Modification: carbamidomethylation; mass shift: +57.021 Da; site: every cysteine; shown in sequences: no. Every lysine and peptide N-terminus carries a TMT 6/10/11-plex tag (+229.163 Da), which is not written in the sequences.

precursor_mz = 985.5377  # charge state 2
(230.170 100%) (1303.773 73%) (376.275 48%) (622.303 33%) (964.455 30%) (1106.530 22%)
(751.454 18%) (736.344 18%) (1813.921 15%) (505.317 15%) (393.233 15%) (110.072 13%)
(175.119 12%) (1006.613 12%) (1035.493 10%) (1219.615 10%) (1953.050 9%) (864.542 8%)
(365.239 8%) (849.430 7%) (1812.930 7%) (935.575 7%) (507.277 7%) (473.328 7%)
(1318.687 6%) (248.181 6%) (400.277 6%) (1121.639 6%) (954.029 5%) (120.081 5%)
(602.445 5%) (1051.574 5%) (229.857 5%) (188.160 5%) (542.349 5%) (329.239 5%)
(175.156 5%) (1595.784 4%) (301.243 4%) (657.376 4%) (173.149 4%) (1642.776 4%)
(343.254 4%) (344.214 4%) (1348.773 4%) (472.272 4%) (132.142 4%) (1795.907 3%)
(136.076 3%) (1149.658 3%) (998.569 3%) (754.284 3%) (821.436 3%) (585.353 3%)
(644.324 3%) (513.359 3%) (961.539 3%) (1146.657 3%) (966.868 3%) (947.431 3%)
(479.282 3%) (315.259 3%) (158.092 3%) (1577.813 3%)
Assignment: YNDNIDAAIVFEK (confidence 0.99)
Modified residues: only the fixed ones; Elemental formula: C84[13C]8H142N18[15N]2O27; Calculated mass: 1969.0562 Da; Error: +2.3 ppm; Share of listed intensity explained: 60%; Bond coverage: 12 of 12; Source protein: 2,3-bisphosphoglycerate-independent phosphoglycerate mutase (gpmI, P64269); Organism: Staphylococcus aureus; Measured neutral mass: 1969.061 Da; Order not fixed by the main ion series: none
Interpreted peaks: 120.08 Imm-F, 136.08 Imm-Y, 230.17 cleaved tag, 365.24 a1, 376.28 y1, 393.23 b1, 479.28 a2, 505.32 y2, 507.28 b2, 622.30 b3, 736.34 b4, 751.45 y4, 821.44 a5, 849.43 b5, 864.54 y5, 935.58 y6, 947.43 b6-NH3, 964.46 b6, 1006.61 y7, 1035.49 b7, 1106.53 b8, 1121.64 y8, 1219.62 b9, 1318.69 b10, 1348.77 y10

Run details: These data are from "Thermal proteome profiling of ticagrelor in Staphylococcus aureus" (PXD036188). The origin of the sample is Staphylococcus aureus. Two-dimensional thermal proteome profiling (temperature and ticagrelor concentration) was used to find proteins whose stability or abundance changes when Staphylococcus aureus lysate or live cells are exposed to the antiplatelet drug ticagrelor. This was part of a study of drug combinations in Gram-positive bacteria, where ticagrelor synergised with cationic antibiotics. Recorded for this sample: tmt mix: ticagrelor doses and temperatures (2D thermal proteome profiling). Digestion of the proteins employed trypsin. The instrument was Q Exactive.